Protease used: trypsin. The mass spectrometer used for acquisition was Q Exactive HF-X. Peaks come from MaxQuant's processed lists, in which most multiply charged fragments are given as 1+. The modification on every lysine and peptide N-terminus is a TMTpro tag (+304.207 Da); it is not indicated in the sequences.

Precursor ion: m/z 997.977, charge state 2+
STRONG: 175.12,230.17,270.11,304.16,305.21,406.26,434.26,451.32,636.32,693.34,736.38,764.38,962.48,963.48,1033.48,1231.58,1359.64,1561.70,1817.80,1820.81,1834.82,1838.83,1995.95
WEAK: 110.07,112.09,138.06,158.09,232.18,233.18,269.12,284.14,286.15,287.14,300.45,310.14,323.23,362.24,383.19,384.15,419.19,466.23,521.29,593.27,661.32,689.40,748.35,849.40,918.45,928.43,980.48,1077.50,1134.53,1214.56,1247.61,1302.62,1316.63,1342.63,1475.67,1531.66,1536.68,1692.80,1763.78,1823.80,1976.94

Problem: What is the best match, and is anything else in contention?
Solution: ESDGAPGDLTSLEN[+0.9840]ER
Confidence: 99%

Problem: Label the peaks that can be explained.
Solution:
m/z 112.09: imm(R-NH3)
m/z 158.09: y1-NH3
m/z 175.12: y1
m/z 270.11: PGD internal
m/z 286.15: y2-H2O
m/z 287.14: y2-NH3
m/z 304.16: y2
m/z 305.21: tag ion
m/z 383.19: PGDL internal
m/z 406.26: a1
m/z 419.19: y3
m/z 434.26: b1
m/z 521.29: b2
m/z 636.32: b3
m/z 661.32: y5
m/z 693.34: b4
m/z 736.38: a5
m/z 748.35: y6
m/z 764.38: b5
m/z 849.40: y7
m/z 918.45: b7
m/z 962.48: y8
m/z 1033.48: b8
m/z 1077.50: y9
m/z 1134.53: y10
m/z 1214.56: y11-NH3
m/z 1231.58: y11
m/z 1247.61: b10
m/z 1302.62: y12
m/z 1316.63: b11-H2O
m/z 1359.64: y13
m/z 1561.70: y15

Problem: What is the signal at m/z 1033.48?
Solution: The peak at m/z 1033.48 belongs to b8, i.e. the first 8 residues (ESDGAPGD), charge 1+.